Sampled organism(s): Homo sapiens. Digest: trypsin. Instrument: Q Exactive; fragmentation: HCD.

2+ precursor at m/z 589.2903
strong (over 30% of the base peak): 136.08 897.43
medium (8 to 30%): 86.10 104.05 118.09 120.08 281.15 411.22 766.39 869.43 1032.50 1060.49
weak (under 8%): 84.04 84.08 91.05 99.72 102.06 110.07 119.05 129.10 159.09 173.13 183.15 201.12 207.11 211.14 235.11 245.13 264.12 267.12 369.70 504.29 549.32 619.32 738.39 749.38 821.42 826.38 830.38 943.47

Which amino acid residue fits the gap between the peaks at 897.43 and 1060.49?
The match is tyrosine (Y): gap 163.06, residue mass 163.06.

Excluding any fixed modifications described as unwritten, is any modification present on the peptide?
Negative.

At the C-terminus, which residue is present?
Valine, written V.

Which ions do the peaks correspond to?
118.09 y1 +V, 281.15 y2 +Y, 830.38 y6, 943.47 y7 +L, 235.11 b2 +AY, 504.29 b4 +LR, 619.32 b5 +D, 766.39 b6 +F, 897.43 b7 +M, 1060.49 b8 +Y, 207.11 a2, 738.39 a6, 869.43 a7, 1032.50 a8, 86.10 imm L/I, 104.05 imm M, 120.08 imm F, 136.08 imm Y

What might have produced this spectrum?
AYLRDFMYV (0.99)

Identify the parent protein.
Trifunctional enzyme subunit beta, mitochondrial (HADHB, P55084), residues 335 to 343.

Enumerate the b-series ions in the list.
b2, b4, b5, b6, b7 and b8.